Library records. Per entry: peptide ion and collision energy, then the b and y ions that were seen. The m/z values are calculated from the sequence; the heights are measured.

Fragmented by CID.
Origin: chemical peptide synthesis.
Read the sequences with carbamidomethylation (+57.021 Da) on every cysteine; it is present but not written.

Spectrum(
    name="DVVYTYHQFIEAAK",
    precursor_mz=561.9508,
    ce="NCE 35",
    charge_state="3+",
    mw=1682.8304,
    peaks=[(735.37, 100, "y12++"), (685.84, 44, "y11++"), (215.10, 8, "b2"), (604.31, 6, "y10++"), (314.17, 4, "b3"), (553.79, 3, "y9++"), (477.23, 1, "b4"), (472.25, 1, "y8++"), (578.28, 1, "b5"), (531.31, 1, "y5"), (678.38, 1, "y6"), (577.27, 1, "b9++"), (806.44, 1, "y7"), (289.19, 1, "y3"), (633.81, 1, "b10++"), (418.23, 1, "y4"), (784.91, 1, "y13++"), (403.72, 1, "y7++"), (878.40, 1, "b7"), (698.33, 1, "b11++"), (741.35, 1, "b6"), (943.50, 1, "y8"), (1207.61, 1, "y10"), (1006.46, 1, "b8"), (439.71, 1, "b7++"), (218.15, 1, "y2")]
)

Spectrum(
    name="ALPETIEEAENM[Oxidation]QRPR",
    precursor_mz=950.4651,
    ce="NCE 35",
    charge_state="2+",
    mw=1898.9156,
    peaks=[(817.41, 100, "y6"), (858.40, 54, "y14++"), (745.36, 48, "y12++"), (883.44, 42, "b8"), (1083.52, 36, "b10"), (1017.49, 29, "y8"), (754.40, 26, "b7"), (1628.76, 21, "b14"), (573.77, 20, "y9++"), (954.48, 15, "b9"), (1146.53, 14, "y9"), (556.33, 14, "y4"), (625.36, 11, "b6"), (1472.66, 10, "b13"), (272.17, 9, "y2"), (411.22, 9, "b4"), (509.25, 8, "y8++"), (512.27, 7, "b5"), (1197.56, 6, "b11"), (428.27, 5, "y3"), (809.88, 5, "y13++"), (694.83, 5, "y11++"), (703.37, 5, "y5"), (1725.81, 4, "b15"), (1275.57, 4, "y10"), (1344.60, 3, "b12"), (638.29, 3, "y10++"), (914.95, 3, "y15++"), (814.88, 2, "b14++"), (1388.66, 2, "y11"), (863.41, 2, "b15++"), (1489.71, 2, "y12"), (1715.80, 1, "y14"), (1618.75, 1, "y13"), (282.18, 1, "b3")]
)

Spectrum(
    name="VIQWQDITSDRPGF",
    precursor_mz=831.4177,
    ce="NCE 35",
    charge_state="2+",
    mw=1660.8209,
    peaks=[(779.37, 100, "y7"), (725.34, 89, "y12++"), (1342.68, 88, "b11"), (678.32, 67, "y6"), (1007.48, 46, "y9"), (883.47, 43, "b7"), (1321.62, 43, "y11"), (476.26, 35, "y4"), (1135.54, 31, "y10"), (320.16, 30, "y3"), (984.51, 26, "b8"), (591.29, 23, "y5"), (1186.57, 21, "b10"), (770.38, 20, "b6"), (655.36, 18, "b5"), (892.45, 17, "y8"), (527.30, 17, "b4"), (341.22, 15, "b3"), (781.88, 14, "y13++"), (748.88, 10, "b13++"), (671.84, 9, "b11++"), (661.31, 6, "y11++"), (1071.55, 6, "b9"), (1449.68, 5, "y12"), (568.27, 2, "y10++"), (504.24, 1, "y9++"), (1439.73, 1, "b12")]
)

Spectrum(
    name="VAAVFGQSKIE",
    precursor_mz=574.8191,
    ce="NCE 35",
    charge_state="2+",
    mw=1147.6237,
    peaks=[(888.49, 100, "b9"), (808.42, 73, "y7"), (1001.58, 72, "b10"), (661.35, 44, "y6"), (501.29, 42, "b10++"), (261.14, 29, "y2"), (444.75, 25, "b9++"), (488.29, 23, "b5"), (341.22, 21, "b4"), (978.53, 16, "y9"), (389.24, 16, "y3"), (242.15, 15, "b3"), (489.77, 10, "y9++"), (760.40, 10, "b8"), (476.27, 10, "y4"), (907.49, 9, "y8"), (673.37, 9, "b7"), (604.33, 6, "y5"), (545.31, 5, "b6"), (171.11, 4, "b2"), (454.25, 3, "y8++"), (525.28, 2, "y10++"), (404.71, 1, "y7++"), (1049.56, 1, "y10")]
)

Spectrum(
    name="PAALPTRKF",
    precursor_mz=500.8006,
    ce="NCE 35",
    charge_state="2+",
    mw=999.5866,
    peaks=[(648.38, 100, "y5"), (418.26, 84, "b8++"), (450.27, 59, "b5"), (450.28, 59, "y3"), (240.13, 45, "b3"), (353.22, 34, "b4"), (416.76, 17, "y7++"), (832.50, 16, "y7"), (354.21, 15, "b7++"), (166.09, 15, "y1"), (169.10, 13, "b2"), (761.47, 13, "y6"), (452.27, 10, "y8++"), (707.42, 10, "b7"), (835.51, 10, "b8"), (381.24, 5, "y6++"), (551.32, 4, "b6"), (551.33, 4, "y4"), (903.54, 4, "y8"), (294.18, 4, "y2"), (276.17, 4, "y4++")]
)

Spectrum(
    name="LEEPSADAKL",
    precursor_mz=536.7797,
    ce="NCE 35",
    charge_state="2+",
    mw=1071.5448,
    peaks=[(701.38, 100, "y7"), (830.43, 73, "y8"), (243.13, 58, "b2"), (372.18, 34, "b3"), (813.36, 13, "b8"), (331.23, 13, "y3"), (742.33, 10, "b7"), (446.26, 8, "y4"), (260.20, 7, "y2"), (415.72, 6, "y8++"), (471.23, 5, "b9++"), (959.47, 4, "y9"), (604.33, 4, "y6"), (627.30, 4, "b6"), (941.46, 3, "b9"), (351.20, 3, "y7++"), (517.30, 3, "y5"), (302.67, 2, "y6++"), (259.15, 2, "y5++"), (480.24, 2, "y9++"), (556.26, 1, "b5"), (469.23, 1, "b4")]
)

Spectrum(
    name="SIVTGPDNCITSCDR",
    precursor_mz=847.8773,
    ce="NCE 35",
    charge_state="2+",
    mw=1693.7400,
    peaks=[(698.29, 100, "y12++"), (747.82, 67, "y13++"), (1237.49, 35, "y10"), (1294.52, 30, "y11"), (638.26, 23, "y5"), (647.76, 22, "y11++"), (537.21, 17, "y4"), (1395.56, 16, "y12"), (1025.41, 8, "y8"), (911.37, 8, "y7"), (619.25, 7, "y10++"), (1057.50, 7, "b10"), (751.34, 6, "y6"), (401.24, 5, "b4"), (450.18, 5, "y3"), (1158.55, 5, "b11"), (1140.44, 4, "y9"), (458.26, 3, "b5"), (300.19, 3, "b3"), (784.38, 2, "b8"), (944.41, 2, "b9"), (670.34, 2, "b7"), (1494.63, 2, "y13"), (804.36, 2, "y14++"), (1245.58, 2, "b12"), (1520.64, 1, "b14"), (290.15, 1, "y2"), (1405.61, 1, "b13"), (555.31, 1, "b6"), (570.72, 1, "y9++"), (456.19, 1, "y7++"), (513.21, 1, "y8++")]
)

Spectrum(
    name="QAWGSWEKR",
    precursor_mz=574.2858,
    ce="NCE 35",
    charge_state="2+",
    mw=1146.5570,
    peaks=[(303.21, 100, "y2"), (474.74, 73, "y7++"), (948.47, 54, "y7"), (762.39, 51, "y6"), (510.26, 32, "y8++"), (845.36, 29, "b7"), (386.18, 20, "b3"), (705.37, 20, "y5"), (618.34, 19, "y4"), (175.12, 19, "y1"), (530.24, 14, "b5"), (432.26, 12, "y3"), (443.20, 9, "b4"), (381.70, 8, "y6++"), (973.45, 8, "b8"), (487.23, 6, "b8++"), (200.10, 6, "b2"), (716.32, 5, "b6"), (353.19, 4, "y5++"), (1019.51, 3, "y8")]
)